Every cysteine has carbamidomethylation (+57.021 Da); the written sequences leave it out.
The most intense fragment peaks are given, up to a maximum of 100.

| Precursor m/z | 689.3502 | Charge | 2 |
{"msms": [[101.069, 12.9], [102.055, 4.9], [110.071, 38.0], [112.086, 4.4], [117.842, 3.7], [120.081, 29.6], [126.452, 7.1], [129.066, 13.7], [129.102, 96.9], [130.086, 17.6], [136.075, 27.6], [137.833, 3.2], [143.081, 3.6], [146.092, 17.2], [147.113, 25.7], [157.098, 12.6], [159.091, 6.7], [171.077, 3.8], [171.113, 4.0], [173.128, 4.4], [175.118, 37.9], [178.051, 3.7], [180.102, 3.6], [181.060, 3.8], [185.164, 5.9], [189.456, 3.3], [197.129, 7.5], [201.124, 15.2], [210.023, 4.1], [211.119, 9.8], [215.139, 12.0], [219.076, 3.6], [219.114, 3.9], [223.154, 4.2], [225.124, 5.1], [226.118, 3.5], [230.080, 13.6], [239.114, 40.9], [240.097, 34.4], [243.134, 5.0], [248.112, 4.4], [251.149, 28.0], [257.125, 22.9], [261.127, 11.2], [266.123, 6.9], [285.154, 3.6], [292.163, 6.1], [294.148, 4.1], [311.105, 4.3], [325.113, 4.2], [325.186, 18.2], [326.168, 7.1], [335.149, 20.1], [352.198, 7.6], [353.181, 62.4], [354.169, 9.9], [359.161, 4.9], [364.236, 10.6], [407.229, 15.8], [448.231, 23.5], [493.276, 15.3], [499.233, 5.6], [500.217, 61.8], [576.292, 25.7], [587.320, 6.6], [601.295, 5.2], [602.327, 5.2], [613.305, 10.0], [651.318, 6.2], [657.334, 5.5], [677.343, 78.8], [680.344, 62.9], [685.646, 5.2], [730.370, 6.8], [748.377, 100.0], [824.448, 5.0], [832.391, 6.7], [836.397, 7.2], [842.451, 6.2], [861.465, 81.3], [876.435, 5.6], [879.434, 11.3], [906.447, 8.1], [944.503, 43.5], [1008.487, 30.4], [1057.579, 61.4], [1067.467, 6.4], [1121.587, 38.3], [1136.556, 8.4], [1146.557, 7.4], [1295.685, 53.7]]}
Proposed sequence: QQLM[Oxidation]LATQLCR
Confidence in the match: near certain, 99%
Monoisotopic mass: 1376.6904 Da; Mass error: -3.3 ppm; Bonds covered: 9 of 10; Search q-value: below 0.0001; From protein: T-complex protein 1 subunit epsilon (SMACR_06155, A0A8S8ZFU0); Order not fixed by the main ion series: none
Fragment annotation: a1 = 101.069 | imm(R-NH3) = 112.086 | y1 = 175.118 | b2-H2O = 239.114 | b2-NH3 = 240.097 | b2 = 257.125 | int. LM[Oxidation] = 261.127 | y2 = 335.149 | b3-H2O = 352.198 | b3-NH3 = 353.181 | y3 = 448.231 | b4-H2O = 499.233 | b4-NH3 = 500.217 | y4 = 576.292 | b5-NH3 = 613.305 | y5 = 677.343 | p-H2O++ = 680.344 | y6-H2O = 730.370 | y6 = 748.377 | y7 = 861.465 | y8-CH4SO = 944.503 | y8 = 1008.487 | y9-CH4SO = 1057.579 | y9 = 1121.587

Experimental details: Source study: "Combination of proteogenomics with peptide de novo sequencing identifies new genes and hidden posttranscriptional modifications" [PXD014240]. Species: Sordaria macrospora. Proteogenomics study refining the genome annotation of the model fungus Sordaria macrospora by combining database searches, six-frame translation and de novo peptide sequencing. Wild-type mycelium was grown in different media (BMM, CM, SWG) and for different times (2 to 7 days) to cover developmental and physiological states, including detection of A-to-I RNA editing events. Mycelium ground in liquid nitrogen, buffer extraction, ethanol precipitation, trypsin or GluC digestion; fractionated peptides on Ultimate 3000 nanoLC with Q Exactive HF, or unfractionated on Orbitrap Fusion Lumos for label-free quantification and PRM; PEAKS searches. Sample conditions: strain: R19027 (wild type); genotype: wild type; genome: PRJNA391581; material: mycelium; time: 7 days; medium: BMM liquid medium; method: trypsin digestion, pH 8. Digestion: trypsin.